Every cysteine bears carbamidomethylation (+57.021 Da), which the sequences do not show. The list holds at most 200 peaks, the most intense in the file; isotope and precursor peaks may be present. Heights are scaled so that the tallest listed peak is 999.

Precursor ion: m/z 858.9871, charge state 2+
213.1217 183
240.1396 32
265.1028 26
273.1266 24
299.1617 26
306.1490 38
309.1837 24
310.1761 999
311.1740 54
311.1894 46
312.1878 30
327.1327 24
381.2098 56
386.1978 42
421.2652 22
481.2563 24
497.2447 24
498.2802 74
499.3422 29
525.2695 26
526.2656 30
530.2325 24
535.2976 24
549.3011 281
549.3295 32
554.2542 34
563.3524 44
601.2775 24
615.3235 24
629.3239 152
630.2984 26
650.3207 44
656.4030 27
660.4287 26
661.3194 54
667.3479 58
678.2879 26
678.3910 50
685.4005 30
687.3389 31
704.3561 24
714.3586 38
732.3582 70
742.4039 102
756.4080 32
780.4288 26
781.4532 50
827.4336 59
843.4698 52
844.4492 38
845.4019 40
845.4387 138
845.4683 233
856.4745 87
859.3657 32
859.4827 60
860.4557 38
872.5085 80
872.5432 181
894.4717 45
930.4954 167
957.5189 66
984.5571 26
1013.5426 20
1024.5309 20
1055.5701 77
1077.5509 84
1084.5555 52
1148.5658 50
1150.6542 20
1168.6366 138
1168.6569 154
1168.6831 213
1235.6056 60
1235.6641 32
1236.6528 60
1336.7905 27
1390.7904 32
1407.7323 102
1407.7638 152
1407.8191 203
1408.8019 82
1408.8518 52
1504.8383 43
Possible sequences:
#1 IALTM[+15.9949]DLAPLLPAAPPP (prob. 0.90)
Modified residues: oxidation on M5
Chemical formula: C80H133N17O22S
Share of listed intensity explained: 38%
Source protein: UPF0598 protein C8orf82 homolog (Q8VE95)
Residues: 202-218
Precursor neutral mass: 1715.960 Da
Interpreted peaks: 213.1217 y2, 310.1761 y3, 381.2098 y4, 549.3011 y6, 563.3524 int PLLPAA, 661.3194 b6, 827.4336 b8-H2O, 845.4387 b8, 872.5085 y9, 1055.5701 b10, 1150.6542 b11-H2O, 1168.6569 b11, 1407.7638 b14, 1504.8383 b15

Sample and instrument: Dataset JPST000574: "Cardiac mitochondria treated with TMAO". The sample under study is from Mus musculus. The study asks whether trimethylamine N-oxide (TMAO), elevated when brown adipose tissue fails in heart failure, impairs cardiac mitochondria. Cardiac mitochondrial fractions from wild-type mice infused with TMAO or PBS were separated by SDS-PAGE; each lane was cut into 7 gel sections and each section digested and injected in duplicate. Experimental condition: run type: fraction series; material: cardiac mitochondria; extract: SDS-PAGE in-gel tryptic digest. Digestion protease: trypsin. For these measurements the instrument was TripleTOF 5600.